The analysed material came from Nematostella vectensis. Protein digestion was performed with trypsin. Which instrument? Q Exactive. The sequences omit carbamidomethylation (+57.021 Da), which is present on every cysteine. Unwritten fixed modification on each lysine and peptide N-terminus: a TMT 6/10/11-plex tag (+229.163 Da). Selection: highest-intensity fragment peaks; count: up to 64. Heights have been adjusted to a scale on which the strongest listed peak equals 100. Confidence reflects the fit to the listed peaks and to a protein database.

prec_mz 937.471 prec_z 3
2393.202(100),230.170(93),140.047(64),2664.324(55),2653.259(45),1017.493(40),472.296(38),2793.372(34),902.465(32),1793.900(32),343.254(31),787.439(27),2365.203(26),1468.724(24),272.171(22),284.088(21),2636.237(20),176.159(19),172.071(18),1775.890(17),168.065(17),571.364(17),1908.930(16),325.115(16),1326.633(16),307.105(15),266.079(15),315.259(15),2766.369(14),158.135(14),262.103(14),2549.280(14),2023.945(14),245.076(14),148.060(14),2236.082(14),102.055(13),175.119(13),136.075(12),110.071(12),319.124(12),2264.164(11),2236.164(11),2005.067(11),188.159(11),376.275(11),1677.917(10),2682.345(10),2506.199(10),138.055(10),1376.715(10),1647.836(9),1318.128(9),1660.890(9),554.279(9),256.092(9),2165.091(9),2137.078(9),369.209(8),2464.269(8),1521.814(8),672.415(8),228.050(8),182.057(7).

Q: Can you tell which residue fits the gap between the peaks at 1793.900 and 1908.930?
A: The residue matching the gap of 115.030 is aspartate (D), residue mass 115.027.

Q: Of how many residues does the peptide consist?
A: 20 residues long.

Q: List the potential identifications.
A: LEVTDDDFKRPTECVEVGNE (0.99)

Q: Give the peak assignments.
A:
- 148.06: y(1)
- 262.10: y(2)
- 319.12: y(3)
- 1793.90: y(13)
- 1908.93: y(14)
- 2023.95: y(15)
- 343.25: b(1)
- 472.30: b(2)
- 571.36: b(3)
- 672.42: b(4)
- 787.44: b(5)
- 902.47: b(6)
- 1017.49: b(7)
- 1521.81: b(9)
- 1677.92: b(10)
- 2005.07: b(13)
- 2165.09: b(14)
- 2264.16: b(15)
- 2393.20: b(16)
- 2549.28: b(18)
- 245.08: y(2)-NH3
- 1775.89: y(13)-H2O
- 1660.89: b(10)-NH3
- 315.26: a(1)
- 2236.16: a(15)
- 2365.20: a(16)
- 172.07: int. GN
- 102.06: immonium E
- 230.17: intact tag

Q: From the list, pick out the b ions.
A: b1, b2, b3, b4, b5, b6, b7, b9, b10, b13, b14, b15, b16 and b18.

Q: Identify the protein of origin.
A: Uncharacterized protein (NEMVEDRAFT_v1g213955, A7SL33), residues 172 to 191.

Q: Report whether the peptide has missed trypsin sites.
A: 1, namely after K9.